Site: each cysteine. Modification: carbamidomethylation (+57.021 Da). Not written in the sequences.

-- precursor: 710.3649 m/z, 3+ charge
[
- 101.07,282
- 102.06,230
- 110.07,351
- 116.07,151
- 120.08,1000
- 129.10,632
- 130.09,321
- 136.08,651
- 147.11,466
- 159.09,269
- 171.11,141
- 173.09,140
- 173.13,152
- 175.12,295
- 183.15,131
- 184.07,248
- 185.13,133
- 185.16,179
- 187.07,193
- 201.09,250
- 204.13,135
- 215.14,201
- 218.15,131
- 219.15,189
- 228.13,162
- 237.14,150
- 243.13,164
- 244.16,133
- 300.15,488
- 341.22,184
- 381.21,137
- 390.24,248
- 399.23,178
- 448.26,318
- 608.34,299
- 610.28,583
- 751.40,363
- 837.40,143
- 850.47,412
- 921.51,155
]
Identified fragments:
mz,ion
147.11,y1 +K
390.24,y4 +SGV
608.34,y6 +FA
751.40,y7 +E[Methyl]
850.47,y8 +V
237.14,b2 +VH
610.28,b6
837.40,b8 +VQ
129.10,y1-H2O
130.09,y1-NH3
101.07,imm Q
102.06,imm E
110.07,imm H
120.08,imm F
Peptide: VHGMANVQAEELVE[Methyl]FASGVK, probability 40%
Precursor neutral mass: 2128.073 Da

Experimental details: Organism: Neurospora crassa. Recorded for this sample: strain: FGSC 2489; genotype: wild type; medium: Vogel's salts, pre-grown on 2% sucrose; treatment: glucomannodextrins; dose: 2 mM; time: 2 minute. Proteins were cut into peptides with trypsin. Mass spectrometer used: Q Exactive.